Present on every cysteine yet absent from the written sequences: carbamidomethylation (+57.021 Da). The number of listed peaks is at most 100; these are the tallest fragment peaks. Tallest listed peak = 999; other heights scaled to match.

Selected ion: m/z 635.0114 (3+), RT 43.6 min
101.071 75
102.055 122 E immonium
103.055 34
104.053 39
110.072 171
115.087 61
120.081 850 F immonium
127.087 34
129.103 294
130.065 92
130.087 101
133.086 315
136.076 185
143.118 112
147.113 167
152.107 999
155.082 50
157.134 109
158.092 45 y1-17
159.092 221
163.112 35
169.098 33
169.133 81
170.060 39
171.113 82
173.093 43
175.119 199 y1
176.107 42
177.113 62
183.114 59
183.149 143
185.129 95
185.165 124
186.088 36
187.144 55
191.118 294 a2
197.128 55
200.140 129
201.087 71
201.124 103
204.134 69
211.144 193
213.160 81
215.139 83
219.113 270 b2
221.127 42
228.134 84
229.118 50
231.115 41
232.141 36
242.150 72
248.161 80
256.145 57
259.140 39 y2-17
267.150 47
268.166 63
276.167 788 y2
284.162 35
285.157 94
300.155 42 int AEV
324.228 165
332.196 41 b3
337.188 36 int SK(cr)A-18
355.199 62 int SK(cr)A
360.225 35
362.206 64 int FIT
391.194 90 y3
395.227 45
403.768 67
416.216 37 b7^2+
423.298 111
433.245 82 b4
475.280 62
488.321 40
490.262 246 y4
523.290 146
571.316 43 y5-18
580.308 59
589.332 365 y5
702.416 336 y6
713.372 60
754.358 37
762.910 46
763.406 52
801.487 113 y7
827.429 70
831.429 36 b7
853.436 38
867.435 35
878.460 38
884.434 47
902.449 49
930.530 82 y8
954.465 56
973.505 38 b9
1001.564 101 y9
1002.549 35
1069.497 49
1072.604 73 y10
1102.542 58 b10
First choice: AFITDSK(cr)AAEVLVVDTR - 0.99
Formula: C85H139N21O28; Explained intensity: 40%; Cleavages seen: 13 of 16; Protein match: Uncharacterized protein YncE (yncE, Q8X9X2); Residues: 245-261; Species: Escherichia coli; Residues the ladder does not order: A1-F2, D5-K7

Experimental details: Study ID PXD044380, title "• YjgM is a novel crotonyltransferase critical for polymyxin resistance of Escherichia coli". The sample derives from Escherichia coli. Sample conditions: material: whole-cell protein; genotype: wild type; extract: crotonyl-lysine peptide enrichment. The sample was digested using trypsin. Measured on Q Exactive (HCD).